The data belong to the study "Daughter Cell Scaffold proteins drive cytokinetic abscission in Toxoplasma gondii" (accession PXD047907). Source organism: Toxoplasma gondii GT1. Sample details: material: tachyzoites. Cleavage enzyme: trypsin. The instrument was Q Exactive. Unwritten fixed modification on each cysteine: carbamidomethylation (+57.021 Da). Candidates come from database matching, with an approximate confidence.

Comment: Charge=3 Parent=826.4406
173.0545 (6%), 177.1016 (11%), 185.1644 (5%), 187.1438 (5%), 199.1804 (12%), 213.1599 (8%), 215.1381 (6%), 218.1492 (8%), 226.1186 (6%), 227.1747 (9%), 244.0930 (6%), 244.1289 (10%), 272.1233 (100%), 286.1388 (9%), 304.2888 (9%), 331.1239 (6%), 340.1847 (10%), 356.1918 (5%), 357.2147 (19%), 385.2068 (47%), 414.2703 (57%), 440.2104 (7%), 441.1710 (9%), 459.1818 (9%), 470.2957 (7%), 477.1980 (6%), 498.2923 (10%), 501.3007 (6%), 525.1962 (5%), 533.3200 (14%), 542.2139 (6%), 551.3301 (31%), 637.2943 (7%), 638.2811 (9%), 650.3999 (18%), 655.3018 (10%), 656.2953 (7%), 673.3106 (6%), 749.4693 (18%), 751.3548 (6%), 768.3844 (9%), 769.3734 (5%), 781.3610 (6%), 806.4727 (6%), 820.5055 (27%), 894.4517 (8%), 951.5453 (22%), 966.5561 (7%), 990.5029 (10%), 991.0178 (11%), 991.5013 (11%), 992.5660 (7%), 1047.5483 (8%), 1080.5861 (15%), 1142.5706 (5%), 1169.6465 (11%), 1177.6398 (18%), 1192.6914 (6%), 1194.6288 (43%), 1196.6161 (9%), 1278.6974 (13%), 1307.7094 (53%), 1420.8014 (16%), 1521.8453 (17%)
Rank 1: GDVLITNDGATILNEMAVVHPVAK (prob. 0.99)
Theoretical neutral mass: 2476.2996 Da
Error: +0.2 ppm
Cleavages seen: 16 of 23
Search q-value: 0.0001
Measured neutral mass: 2476.300 Da
Residues the ladder does not order: G1-D2, T6-A10, P21-V22, A23-K24
Assigned peaks: 173.0545: b2+, 185.1644: int VL-CO, 187.1438: int IT-CO, 199.1804: int LI-CO, 213.1599: int VL, 215.1381: int IT, 218.1492: y2+, 227.1747: int LI, 244.0930: int NE, 244.1289: a3+, 272.1233: b3+, 331.1239: int TND, 357.2147: a4+, 385.2068: b4+, 414.2703: y4+, 470.2957: a5+, 498.2923: b5+, 551.3301: y5+, 650.3999: y6+, 749.4693: y7+, 820.5055: y8+, 951.5453: y9+, 990.5029: y19++, 1080.5861: y10+, 1194.6288: y11+, 1307.7094: y12+, 1420.8014: y13+, 1521.8453: y14+